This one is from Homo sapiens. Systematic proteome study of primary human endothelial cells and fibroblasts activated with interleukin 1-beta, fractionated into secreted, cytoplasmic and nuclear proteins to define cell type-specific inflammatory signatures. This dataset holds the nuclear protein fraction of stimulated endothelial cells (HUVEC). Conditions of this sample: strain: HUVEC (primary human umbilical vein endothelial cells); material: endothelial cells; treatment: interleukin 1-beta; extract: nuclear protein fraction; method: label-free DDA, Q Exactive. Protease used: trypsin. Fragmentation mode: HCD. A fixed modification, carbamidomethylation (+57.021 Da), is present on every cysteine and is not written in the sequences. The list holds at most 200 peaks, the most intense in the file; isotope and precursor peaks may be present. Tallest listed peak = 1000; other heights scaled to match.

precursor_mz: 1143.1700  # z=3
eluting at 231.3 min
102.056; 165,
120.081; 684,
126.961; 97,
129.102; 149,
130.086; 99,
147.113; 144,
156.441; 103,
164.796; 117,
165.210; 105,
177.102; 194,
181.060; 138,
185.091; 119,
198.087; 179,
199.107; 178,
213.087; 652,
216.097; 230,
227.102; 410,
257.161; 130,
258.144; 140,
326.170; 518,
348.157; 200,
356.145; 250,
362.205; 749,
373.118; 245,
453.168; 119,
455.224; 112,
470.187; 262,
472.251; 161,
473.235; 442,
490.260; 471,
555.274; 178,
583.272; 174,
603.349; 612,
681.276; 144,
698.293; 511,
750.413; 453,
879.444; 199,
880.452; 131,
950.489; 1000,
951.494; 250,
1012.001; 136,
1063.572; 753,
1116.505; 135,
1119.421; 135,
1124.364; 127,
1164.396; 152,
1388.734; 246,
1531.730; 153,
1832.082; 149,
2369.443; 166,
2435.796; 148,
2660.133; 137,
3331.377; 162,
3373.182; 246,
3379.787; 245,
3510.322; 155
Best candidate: GFSDEDNTWEPEENLDCPDLIAEFLQSQK picked at isotope +1 (moderate, 70%); else GFSDEDN[+0.9840]TWEPEENLDCPDLIAEFLQSQK (very weak, 10%); else GFSDEDNTWEPEEN[+0.9840]LDCPDLIAEFLQSQK (very weak, 5%)
Organism: Homo sapiens
What each peak is (first sequence):
y1: 147.113
y3: 362.205
y4: 490.260
y5: 603.349
y6: 750.413
y7: 879.444
y8: 950.489
y9: 1063.572
y12: 1388.734
y1-H2O: 129.102
y1-NH3: 130.086
y2-H2O: 257.161
y2-NH3: 258.144
y4-H2O: 472.251
y4-NH3: 473.235
y13-NH3: 1531.730
b10-NH3: 1164.396
a2: 177.102
internal-PD-CO: 185.091
internal-NT-H2O: 198.087
internal-EP-CO: 199.107
internal-PD: 213.087
internal-NT: 216.097
internal-EP: 227.102
internal-PDL: 326.170
internal-AEF: 348.157
internal-EPE: 356.145
internal-DCP: 373.118
internal-PEEN: 470.187
internal-PEENL: 583.272
internal-PEENLD: 698.293
E immonium: 102.056
F immonium: 120.081
y7 isotope: 880.452
y8 isotope: 951.494